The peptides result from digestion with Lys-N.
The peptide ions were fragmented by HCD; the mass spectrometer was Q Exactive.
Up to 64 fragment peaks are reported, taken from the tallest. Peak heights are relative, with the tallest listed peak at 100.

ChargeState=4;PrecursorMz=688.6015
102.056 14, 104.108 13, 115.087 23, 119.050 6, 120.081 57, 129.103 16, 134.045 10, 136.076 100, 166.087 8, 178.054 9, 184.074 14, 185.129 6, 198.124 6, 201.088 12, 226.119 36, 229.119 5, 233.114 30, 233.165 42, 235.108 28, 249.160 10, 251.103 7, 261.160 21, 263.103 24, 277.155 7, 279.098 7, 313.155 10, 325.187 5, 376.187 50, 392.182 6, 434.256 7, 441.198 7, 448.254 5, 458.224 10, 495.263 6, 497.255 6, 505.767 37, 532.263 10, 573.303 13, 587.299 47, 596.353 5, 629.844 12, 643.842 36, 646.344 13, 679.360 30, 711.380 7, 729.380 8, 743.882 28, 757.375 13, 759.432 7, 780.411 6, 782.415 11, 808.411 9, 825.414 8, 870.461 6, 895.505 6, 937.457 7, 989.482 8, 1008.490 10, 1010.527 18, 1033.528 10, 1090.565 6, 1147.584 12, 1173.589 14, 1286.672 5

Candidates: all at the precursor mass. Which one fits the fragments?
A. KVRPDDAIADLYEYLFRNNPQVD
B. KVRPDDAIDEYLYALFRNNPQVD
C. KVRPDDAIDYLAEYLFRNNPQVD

Option: C; peptide: KVRPDDAIDYLAEYLFRNNPQVD. Number of matched b and y ions: 15 for A, 17 for B and 20 for C.

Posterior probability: 99%
Assignments:
mz,ion
134.05,y1+ +D
233.11,y2+ +V
458.22,y4+ +PQ
989.48,y8+
596.35,b5+
711.38,b6+ +D
782.42,b7+ +A
895.51,b8+ +I
448.25,b8++
1010.53,b9+ +D
505.77,b9++
1173.59,b10+ +Y
587.30,b10++
1286.67,b11+ +L
643.84,b11++
679.36,b12++ +A
743.88,b13++ +E
825.41,b14++ +Y
1090.57,b18++
1147.58,b19++ +N
441.20,y4-NH3+
497.26,b9-NH3++
185.13,int AI
198.12,int PQ-CO
201.09,int AE
226.12,int PQ
229.12,int ID
233.17,int LF-CO
249.16,int YL-CO
251.10,int DY-CO
261.16,int LF
277.16,int YL
279.10,int DY
325.19,int PQV
392.18,int IDY
532.26,int FRNN
102.06,imm. E
120.08,imm. F
136.08,imm. Y